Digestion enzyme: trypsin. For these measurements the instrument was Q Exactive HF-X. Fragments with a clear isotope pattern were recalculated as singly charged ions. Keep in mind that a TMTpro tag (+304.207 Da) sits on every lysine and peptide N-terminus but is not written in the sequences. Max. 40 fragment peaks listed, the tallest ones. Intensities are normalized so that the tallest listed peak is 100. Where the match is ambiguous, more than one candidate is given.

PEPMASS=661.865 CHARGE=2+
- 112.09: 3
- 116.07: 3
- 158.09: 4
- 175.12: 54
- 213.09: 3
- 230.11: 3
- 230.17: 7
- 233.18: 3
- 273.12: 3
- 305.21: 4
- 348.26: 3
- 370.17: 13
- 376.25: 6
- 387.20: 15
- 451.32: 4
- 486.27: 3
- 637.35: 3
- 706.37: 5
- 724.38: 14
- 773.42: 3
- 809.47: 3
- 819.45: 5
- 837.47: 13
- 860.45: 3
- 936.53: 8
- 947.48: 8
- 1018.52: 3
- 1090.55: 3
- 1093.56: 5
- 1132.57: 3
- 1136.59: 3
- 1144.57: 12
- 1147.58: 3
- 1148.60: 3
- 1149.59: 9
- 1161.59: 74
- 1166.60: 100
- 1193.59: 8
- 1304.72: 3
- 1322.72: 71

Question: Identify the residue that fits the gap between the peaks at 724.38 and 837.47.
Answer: The residue matching the gap of 113.09 is leucine or isoleucine (L/I), residue mass 113.08.

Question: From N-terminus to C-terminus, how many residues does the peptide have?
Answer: It contains 10 residues.

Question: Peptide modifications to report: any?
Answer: Negative.

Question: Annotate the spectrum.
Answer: 112.09 is immonium R-NH3, 158.09 is y1-NH3, 175.12 is y1, 273.12 is y2-NH3, 305.21 is cleaved tag, 348.26 is a1, 370.17 is y3-NH3, 376.25 is b1, 387.20 is y3, 486.27 is y4, 637.35 is b4, 706.37 is b5-H2O, 724.38 is b5, 773.42 is y7, 809.47 is a6, 819.45 is b6-H2O, 837.47 is b6, 860.45 is y8, 936.53 is b7, 947.48 is y9, 1322.72 is precursor

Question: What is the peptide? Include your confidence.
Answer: ASSSSLVPDR [secure, 99%]